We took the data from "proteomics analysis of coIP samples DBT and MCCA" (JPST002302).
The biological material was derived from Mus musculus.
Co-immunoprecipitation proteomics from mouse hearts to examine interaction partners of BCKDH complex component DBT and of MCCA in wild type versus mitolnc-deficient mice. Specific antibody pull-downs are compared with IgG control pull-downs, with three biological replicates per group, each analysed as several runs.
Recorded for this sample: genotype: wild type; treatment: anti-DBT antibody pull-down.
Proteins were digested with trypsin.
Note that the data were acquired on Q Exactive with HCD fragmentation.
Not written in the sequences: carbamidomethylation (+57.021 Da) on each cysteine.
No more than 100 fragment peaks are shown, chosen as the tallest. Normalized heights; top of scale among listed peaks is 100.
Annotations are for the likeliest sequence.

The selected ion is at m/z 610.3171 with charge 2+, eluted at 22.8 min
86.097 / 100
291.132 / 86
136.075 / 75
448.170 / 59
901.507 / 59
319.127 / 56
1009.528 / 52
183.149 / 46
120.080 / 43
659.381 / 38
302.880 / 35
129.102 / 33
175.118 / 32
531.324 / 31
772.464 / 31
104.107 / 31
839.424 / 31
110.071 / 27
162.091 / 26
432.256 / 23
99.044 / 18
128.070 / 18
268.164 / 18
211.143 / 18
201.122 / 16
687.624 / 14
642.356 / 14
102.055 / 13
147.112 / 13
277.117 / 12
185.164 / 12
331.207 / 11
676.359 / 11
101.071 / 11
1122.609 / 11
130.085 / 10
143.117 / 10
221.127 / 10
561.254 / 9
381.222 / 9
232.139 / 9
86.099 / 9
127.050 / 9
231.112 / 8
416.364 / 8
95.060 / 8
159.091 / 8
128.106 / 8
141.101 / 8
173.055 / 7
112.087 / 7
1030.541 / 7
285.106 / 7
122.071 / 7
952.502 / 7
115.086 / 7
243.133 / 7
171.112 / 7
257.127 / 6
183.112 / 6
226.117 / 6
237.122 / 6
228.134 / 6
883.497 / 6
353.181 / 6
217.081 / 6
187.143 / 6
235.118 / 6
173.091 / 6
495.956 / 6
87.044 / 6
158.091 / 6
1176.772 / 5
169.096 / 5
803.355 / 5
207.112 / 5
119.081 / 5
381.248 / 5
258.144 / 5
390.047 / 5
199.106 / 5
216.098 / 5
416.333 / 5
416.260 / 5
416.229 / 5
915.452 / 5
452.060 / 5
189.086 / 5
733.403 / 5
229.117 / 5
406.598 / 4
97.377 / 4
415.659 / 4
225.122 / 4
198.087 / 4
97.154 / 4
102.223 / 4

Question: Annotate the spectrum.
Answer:
175.118,y1 +R
232.139,y2 +G
331.207,y3 +V
432.256,y4 +T
531.324,y5 +V
659.381,y6 +Q
772.464,y7 +L
901.507,y8 +E
1030.541,y9 +E
319.127,b2 +[Delta:H(2)C(2)]-YE
448.170,b3 +E
561.254,b4 +L
158.091,y1-NH3
642.356,y6-NH3
883.497,y8-H2O
162.091,a1
291.132,a2
183.112,int. VT-H2O
201.122,int. VT
225.122,int. EL-H2O
228.134,int. QV
243.133,int. EL
258.144,int. TVG
86.097,L/I immonium
101.071,Q immonium
102.055,E immonium
112.087,R-NH3 immonium
136.075,Y immonium

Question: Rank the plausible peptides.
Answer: [Delta:H(2)C(2)]-YEELQVTVGR (prob. 0.85)

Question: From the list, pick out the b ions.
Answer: b2, b3 and b4.

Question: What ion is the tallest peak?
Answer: The m/z 86.097 peak is L/I immonium, meaning the immonium ion of leucine or isoleucine.

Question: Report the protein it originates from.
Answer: Keratin, type II cytoskeletal 2 epidermal (KRT2, P35908, Homo sapiens), residues 375 to 384.